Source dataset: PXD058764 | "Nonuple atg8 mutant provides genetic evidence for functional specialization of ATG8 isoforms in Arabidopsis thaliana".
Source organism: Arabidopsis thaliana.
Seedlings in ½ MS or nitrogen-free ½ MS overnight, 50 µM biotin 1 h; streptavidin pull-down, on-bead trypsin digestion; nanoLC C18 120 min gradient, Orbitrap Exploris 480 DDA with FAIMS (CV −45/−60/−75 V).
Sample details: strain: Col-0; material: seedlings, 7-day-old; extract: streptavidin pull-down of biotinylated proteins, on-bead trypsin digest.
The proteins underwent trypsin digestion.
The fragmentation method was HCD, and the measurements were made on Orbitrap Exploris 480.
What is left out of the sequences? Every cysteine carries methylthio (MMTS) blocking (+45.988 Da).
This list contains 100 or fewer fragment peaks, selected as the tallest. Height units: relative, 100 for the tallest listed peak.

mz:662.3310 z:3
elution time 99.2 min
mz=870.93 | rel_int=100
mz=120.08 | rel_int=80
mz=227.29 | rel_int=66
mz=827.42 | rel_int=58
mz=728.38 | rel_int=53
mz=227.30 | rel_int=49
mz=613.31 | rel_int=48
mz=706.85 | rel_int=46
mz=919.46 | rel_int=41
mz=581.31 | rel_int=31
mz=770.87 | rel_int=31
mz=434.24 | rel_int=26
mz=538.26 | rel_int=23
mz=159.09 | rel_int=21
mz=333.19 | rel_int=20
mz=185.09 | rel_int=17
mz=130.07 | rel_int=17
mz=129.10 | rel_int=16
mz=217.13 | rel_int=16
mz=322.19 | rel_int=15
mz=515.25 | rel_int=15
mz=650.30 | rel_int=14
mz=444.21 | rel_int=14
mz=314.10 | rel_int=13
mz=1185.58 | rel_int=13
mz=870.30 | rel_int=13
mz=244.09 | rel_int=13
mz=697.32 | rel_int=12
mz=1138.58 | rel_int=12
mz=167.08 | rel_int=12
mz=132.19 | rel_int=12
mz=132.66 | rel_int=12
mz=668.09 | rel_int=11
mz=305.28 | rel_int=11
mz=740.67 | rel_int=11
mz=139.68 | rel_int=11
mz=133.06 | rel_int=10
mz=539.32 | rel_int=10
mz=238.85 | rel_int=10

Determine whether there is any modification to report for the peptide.
None.

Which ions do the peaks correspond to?
322.19: y2, 538.26: y4, 650.30: y10 2+, 706.85: y11 2+, 770.87: y12 2+, 827.42: y13 2+, 870.93: y14 2+, 919.46: y15 2+, 613.31: y15 3+, 217.13: a2, 167.08: int PS-H2O, 185.09: int PS, 539.32: int PSLQL, 120.08: F immonium

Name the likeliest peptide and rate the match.
  FPSLQLVFDREDSEFR (confidence 0.99)